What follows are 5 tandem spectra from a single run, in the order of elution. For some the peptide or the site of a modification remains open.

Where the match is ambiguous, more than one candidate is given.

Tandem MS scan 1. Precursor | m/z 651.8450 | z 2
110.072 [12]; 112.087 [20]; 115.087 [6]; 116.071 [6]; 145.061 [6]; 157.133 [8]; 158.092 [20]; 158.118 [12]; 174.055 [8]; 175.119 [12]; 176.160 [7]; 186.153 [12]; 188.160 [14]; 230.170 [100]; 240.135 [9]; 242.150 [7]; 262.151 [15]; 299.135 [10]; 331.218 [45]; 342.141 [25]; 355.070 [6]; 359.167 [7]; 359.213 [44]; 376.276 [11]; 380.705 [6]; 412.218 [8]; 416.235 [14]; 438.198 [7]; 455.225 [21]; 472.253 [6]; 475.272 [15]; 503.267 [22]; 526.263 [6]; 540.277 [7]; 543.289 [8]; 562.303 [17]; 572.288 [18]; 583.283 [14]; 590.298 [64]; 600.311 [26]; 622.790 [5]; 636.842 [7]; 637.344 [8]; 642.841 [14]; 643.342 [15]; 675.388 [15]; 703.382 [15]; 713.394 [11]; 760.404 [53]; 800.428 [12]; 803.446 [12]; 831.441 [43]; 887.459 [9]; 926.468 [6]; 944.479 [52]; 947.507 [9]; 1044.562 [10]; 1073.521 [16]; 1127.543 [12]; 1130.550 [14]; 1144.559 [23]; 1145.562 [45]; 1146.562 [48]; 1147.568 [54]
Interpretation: (tmt)-EGSSIGAID(-h2o)SR
ID confidence: 0.90
Other candidates: nothing close
Error: -1.8 ppm
Matched peaks:
110.072 [12] n/a; 112.087 [20] imm(R-NH3); 115.087 [6] n/a; 116.071 [6] n/a; 145.061 [6] GS internal; 157.133 [8] n/a; 158.092 [20] y1-NH3+; 158.118 [12] n/a; 174.055 [8] n/a; 175.119 [12] y1+; 176.160 [7] n/a; 186.153 [12] n/a; 188.160 [14] n/a; 230.170 [100] intact tag; 240.135 [9] n/a; 242.150 [7] IGA internal; 262.151 [15] y2+; 299.135 [10] n/a; 331.218 [45] a1+; 342.141 [25] y3-NH3+; 355.070 [6] n/a; 359.167 [7] y3+; 359.213 [44] b1+; 376.276 [11] n/a; 380.705 [6] n/a; 412.218 [8] n/a; 416.235 [14] b2+; 438.198 [7] n/a; 455.225 [21] y4-NH3+; 472.253 [6] y4+; 475.272 [15] a3+; 503.267 [22] b3+; 526.263 [6] y5-NH3+; 540.277 [7] n/a; 543.289 [8] y5+; 562.303 [17] a4+; 572.288 [18] b4-H2O+; 583.283 [14] y6-NH3+; 590.298 [64] b4+; 600.311 [26] y6+; 622.790 [5] n/a; 636.842 [7] n/a; 637.344 [8] n/a; 642.841 [14] precursor-H2O++; 643.342 [15] precursor-H2O++ iso1; 675.388 [15] a5+; 703.382 [15] b5+; 713.394 [11] y7+; 760.404 [53] b6+; 800.428 [12] y8+; 803.446 [12] a7+; 831.441 [43] b7+; 887.459 [9] y9+; 926.468 [6] y10-H2O+; 944.479 [52] y10+; 947.507 [9] n/a; 1044.562 [10] n/a; 1073.521 [16] n/a; 1127.543 [12] n/a; 1130.550 [14] n/a; 1144.559 [23] n/a; 1145.562 [45] n/a; 1146.562 [48] n/a; 1147.568 [54] n/a

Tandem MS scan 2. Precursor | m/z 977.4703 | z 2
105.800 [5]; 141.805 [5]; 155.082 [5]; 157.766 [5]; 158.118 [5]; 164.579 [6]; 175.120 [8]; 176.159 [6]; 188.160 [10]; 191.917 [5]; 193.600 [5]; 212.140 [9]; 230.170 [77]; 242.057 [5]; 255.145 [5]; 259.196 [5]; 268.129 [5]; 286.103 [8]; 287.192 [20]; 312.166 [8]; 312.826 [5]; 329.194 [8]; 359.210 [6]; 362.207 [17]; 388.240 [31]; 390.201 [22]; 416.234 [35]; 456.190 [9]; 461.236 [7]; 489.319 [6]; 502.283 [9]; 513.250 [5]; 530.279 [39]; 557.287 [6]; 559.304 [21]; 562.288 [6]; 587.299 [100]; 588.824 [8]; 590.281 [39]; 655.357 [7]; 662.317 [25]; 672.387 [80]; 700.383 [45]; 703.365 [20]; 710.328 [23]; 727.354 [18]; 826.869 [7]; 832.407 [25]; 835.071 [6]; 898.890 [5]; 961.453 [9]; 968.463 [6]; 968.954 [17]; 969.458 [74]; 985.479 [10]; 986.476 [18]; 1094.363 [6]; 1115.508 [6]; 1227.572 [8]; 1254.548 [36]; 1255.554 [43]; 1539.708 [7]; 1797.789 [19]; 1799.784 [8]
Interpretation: (tmt)-GENGLP(ox)GDNGAP(ox)GPMGPR
ID confidence: 0.70
Other candidates: nothing close
Matched peaks:
105.800 [5] n/a; 141.805 [5] n/a; 155.082 [5] GP internal; 157.766 [5] n/a; 158.118 [5] n/a; 164.579 [6] n/a; 175.120 [8] y1+; 176.159 [6] n/a; 188.160 [10] n/a; 191.917 [5] n/a; 193.600 [5] n/a; 212.140 [9] n/a; 230.170 [77] intact tag; 242.057 [5] n/a; 255.145 [5] y2-NH3+; 259.196 [5] a1+; 268.129 [5] P(ox)GP internal; 286.103 [8] P(ox)GD internal; 287.192 [20] b1+; 312.166 [8] y3-NH3+; 312.826 [5] n/a; 329.194 [8] y3+; 359.210 [6] n/a; 362.207 [17] n/a; 388.240 [31] a2+; 390.201 [22] n/a; 416.234 [35] b2+; 456.190 [9] P(ox)GPMG internal; 461.236 [7] n/a; 489.319 [6] n/a; 502.283 [9] a3+; 513.250 [5] b3-NH3+; 530.279 [39] b3+; 557.287 [6] y5+; 559.304 [21] a4+; 562.288 [6] n/a; 587.299 [100] b4+; 588.824 [8] n/a; 590.281 [39] n/a; 655.357 [7] n/a; 662.317 [25] n/a; 672.387 [80] a5+; 700.383 [45] b5+; 703.365 [20] n/a; 710.328 [23] y7-NH3+; 727.354 [18] y7+; 826.869 [7] n/a; 832.407 [25] n/a; 835.071 [6] n/a; 898.890 [5] n/a; 961.453 [9] n/a; 968.463 [6] precursor-H2O++; 968.954 [17] precursor-NH3++; 969.458 [74] y10+; 985.479 [10] b8+; 986.476 [18] n/a; 1094.363 [6] n/a; 1115.508 [6] n/a; 1227.572 [8] b11+; 1254.548 [36] y13+; 1255.554 [43] y13+ iso1; 1539.708 [7] n/a; 1797.789 [19] n/a; 1799.784 [8] n/a

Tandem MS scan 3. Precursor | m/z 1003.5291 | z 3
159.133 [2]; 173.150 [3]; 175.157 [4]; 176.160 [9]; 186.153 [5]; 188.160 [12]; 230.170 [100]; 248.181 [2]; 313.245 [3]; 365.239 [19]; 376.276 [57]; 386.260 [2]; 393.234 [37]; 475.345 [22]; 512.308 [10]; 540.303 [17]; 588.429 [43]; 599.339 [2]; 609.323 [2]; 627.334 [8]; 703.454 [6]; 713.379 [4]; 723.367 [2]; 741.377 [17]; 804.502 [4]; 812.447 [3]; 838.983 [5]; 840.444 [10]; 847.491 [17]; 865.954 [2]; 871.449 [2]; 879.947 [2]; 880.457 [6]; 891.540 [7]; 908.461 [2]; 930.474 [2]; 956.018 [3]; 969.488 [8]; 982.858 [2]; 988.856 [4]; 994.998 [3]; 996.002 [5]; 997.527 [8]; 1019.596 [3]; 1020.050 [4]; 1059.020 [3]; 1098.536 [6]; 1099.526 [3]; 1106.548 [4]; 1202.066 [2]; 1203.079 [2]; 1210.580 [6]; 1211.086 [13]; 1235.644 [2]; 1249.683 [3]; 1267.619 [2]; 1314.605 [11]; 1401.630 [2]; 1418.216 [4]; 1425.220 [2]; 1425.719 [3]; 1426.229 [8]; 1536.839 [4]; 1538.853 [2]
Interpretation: (tmt)-YFSNVEETDSK(tmt)TEQSTDIVK(tmt) selected as M+1
ID confidence: 0.99
Other candidates: nothing close
Matched peaks:
159.133 [2] n/a; 173.150 [3] n/a; 175.157 [4] n/a; 176.160 [9] n/a; 186.153 [5] n/a; 188.160 [12] n/a; 230.170 [100] intact tag; 248.181 [2] n/a; 313.245 [3] n/a; 365.239 [19] a1+; 376.276 [57] y1+; 386.260 [2] n/a; 393.234 [37] b1+; 475.345 [22] y2+; 512.308 [10] a2+; 540.303 [17] b2+; 588.429 [43] y3+; 599.339 [2] a3+; 609.323 [2] b3-H2O+; 627.334 [8] b3+; 703.454 [6] y4+; 713.379 [4] a4+; 723.367 [2] b4-H2O+; 741.377 [17] b4+; 804.502 [4] y5+; 812.447 [3] a5+; 838.983 [5] y11-NH3++; 840.444 [10] b5+; 847.491 [17] y11++; 865.954 [2] n/a; 871.449 [2] n/a; 879.947 [2] b11++; 880.457 [6] b11++ iso1; 891.540 [7] y6+; 908.461 [2] n/a; 930.474 [2] b12++; 956.018 [3] n/a; 969.488 [8] b6+; 982.858 [2] n/a; 988.856 [4] n/a; 994.998 [3] b13++; 996.002 [5] n/a; 997.527 [8] precursor-NH3+++; 1019.596 [3] y7+; 1020.050 [4] y14++; 1059.020 [3] b14++; 1098.536 [6] b7+; 1099.526 [3] n/a; 1106.548 [4] n/a; 1202.066 [2] b17-NH3++; 1203.079 [2] n/a; 1210.580 [6] b17++; 1211.086 [13] b17++ iso1; 1235.644 [2] n/a; 1249.683 [3] y9+; 1267.619 [2] n/a; 1314.605 [11] b9+; 1401.630 [2] b10+; 1418.216 [4] n/a; 1425.220 [2] n/a; 1425.719 [3] n/a; 1426.229 [8] n/a; 1536.839 [4] n/a; 1538.853 [2] n/a

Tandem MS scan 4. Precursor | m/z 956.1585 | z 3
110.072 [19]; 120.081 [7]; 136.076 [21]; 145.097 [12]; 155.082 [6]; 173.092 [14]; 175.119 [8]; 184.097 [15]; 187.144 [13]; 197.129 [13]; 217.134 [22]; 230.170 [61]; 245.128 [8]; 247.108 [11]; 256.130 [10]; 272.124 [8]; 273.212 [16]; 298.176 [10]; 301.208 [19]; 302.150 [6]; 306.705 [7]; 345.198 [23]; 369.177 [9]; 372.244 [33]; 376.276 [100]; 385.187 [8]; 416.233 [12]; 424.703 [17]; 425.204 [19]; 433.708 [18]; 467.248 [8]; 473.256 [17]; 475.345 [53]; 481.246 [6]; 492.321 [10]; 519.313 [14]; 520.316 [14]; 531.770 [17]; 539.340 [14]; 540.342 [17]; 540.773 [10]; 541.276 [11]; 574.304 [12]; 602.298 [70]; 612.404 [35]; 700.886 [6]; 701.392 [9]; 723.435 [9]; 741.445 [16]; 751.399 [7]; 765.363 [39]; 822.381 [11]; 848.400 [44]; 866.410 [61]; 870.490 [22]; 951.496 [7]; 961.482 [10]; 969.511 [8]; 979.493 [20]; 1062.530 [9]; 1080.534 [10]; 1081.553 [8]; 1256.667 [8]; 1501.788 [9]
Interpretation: (tmt)-DAGEYTITATNPFGTK(succ)EEHVK(tmt)
ID confidence: 0.90
Other candidates: nothing close
Error: +3.4 ppm
Matched peaks:
110.072 [19] imm(H); 120.081 [7] imm(F); 136.076 [21] imm(Y); 145.097 [12] TA-CO internal; 155.082 [6] TA-H2O internal; 173.092 [14] TA internal; 175.119 [8] n/a; 184.097 [15] n/a; 187.144 [13] n/a; 197.129 [13] n/a; 217.134 [22] PF-CO internal; 230.170 [61] intact tag; 245.128 [8] PF internal; 247.108 [11] n/a; 256.130 [10] n/a; 272.124 [8] n/a; 273.212 [16] n/a; 298.176 [10] n/a; 301.208 [19] n/a; 302.150 [6] PFG internal; 306.705 [7] y3++; 345.198 [23] b1+; 369.177 [9] n/a; 372.244 [33] n/a; 376.276 [100] y1+; 385.187 [8] n/a; 416.233 [12] b2+; 424.703 [17] n/a; 425.204 [19] n/a; 433.708 [18] n/a; 467.248 [8] n/a; 473.256 [17] b3+; 475.345 [53] y2+; 481.246 [6] n/a; 492.321 [10] n/a; 519.313 [14] n/a; 520.316 [14] n/a; 531.770 [17] n/a; 539.340 [14] n/a; 540.342 [17] n/a; 540.773 [10] n/a; 541.276 [11] n/a; 574.304 [12] a4+; 602.298 [70] b4+; 612.404 [35] y3+; 700.886 [6] n/a; 701.392 [9] n/a; 723.435 [9] y4-H2O+; 741.445 [16] y4+; 751.399 [7] n/a; 765.363 [39] b5+; 822.381 [11] n/a; 848.400 [44] b6-H2O+; 866.410 [61] b6+; 870.490 [22] y5+; 951.496 [7] a7+; 961.482 [10] b7-H2O+; 969.511 [8] n/a; 979.493 [20] b7+; 1062.530 [9] b8-H2O+; 1080.534 [10] b8+; 1081.553 [8] n/a; 1256.667 [8] y8+; 1501.788 [9] n/a

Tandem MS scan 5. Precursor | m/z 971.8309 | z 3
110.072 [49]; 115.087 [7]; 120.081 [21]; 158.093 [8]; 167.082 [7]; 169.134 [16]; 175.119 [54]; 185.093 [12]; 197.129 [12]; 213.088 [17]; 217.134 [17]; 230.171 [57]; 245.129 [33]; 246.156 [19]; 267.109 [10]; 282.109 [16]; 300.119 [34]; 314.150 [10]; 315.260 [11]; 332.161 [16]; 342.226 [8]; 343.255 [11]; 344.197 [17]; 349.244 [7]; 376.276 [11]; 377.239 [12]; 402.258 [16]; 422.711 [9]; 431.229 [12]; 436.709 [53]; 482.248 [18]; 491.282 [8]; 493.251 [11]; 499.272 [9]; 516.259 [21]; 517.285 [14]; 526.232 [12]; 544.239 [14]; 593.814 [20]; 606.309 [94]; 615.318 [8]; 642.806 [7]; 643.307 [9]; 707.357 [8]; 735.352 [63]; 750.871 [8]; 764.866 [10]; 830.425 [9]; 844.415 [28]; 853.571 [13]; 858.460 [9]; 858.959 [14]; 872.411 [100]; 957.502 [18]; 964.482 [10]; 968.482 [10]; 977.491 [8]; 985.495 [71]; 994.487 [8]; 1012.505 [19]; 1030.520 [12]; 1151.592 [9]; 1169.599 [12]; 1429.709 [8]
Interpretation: (tmt)-FNDEHIPDSPFVVPVASLSDDARR selected as M+1
ID confidence: 0.99
Other candidates: nothing close
Matched peaks:
110.072 [49] imm(H); 115.087 [7] n/a; 120.081 [21] imm(F); 158.093 [8] y1-NH3+; 167.082 [7] SP-H2O internal; 169.134 [16] VP-CO internal; 175.119 [54] y1+; 185.093 [12] SP internal; 197.129 [12] VP internal; 213.088 [17] PD internal; 217.134 [17] PF-CO internal; 230.171 [57] intact tag; 245.129 [33] PF internal; 246.156 [19] n/a; 267.109 [10] EH internal; 282.109 [16] PDS-H2O internal; 300.119 [34] PDS internal; 314.150 [10] SPF-H2O internal; 315.260 [11] n/a; 332.161 [16] SPF internal; 342.226 [8] n/a; 343.255 [11] n/a; 344.197 [17] PFV internal; 349.244 [7] a1+; 376.276 [11] n/a; 377.239 [12] b1+; 402.258 [16] y3+; 422.711 [9] n/a; 431.229 [12] SPFV internal; 436.709 [53] b5++; 482.248 [18] n/a; 491.282 [8] b2+; 493.251 [11] b6++; 499.272 [9] y4-H2O+; 516.259 [21] n/a; 517.285 [14] y4+; 526.232 [12] n/a; 544.239 [14] PDSPF internal; 593.814 [20] y11++; 606.309 [94] b3+; 615.318 [8] n/a; 642.806 [7] b9++; 643.307 [9] PDSPFV internal; 707.357 [8] a4+; 735.352 [63] b4+; 750.871 [8] n/a; 764.866 [10] b11++; 830.425 [9] n/a; 844.415 [28] a5+; 853.571 [13] n/a; 858.460 [9] y16++; 858.959 [14] y16++ iso1; 872.411 [100] b5+; 957.502 [18] a6+; 964.482 [10] n/a; 968.482 [10] n/a; 977.491 [8] n/a; 985.495 [71] b6+; 994.487 [8] n/a; 1012.505 [19] n/a; 1030.520 [12] n/a; 1151.592 [9] n/a; 1169.599 [12] y11-NH3+; 1429.709 [8] n/a

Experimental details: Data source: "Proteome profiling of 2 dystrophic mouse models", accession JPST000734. The sample under study is from Mus musculus. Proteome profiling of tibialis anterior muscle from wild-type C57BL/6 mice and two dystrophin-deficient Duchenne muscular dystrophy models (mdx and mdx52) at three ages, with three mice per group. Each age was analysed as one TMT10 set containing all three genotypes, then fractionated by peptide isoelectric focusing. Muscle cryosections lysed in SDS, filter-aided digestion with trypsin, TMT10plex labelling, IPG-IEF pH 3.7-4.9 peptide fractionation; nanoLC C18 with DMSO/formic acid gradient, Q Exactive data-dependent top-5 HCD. Enzyme used for proteolysis: trypsin. The peptide ions were fragmented by HCD; the mass spectrometer was Q Exactive.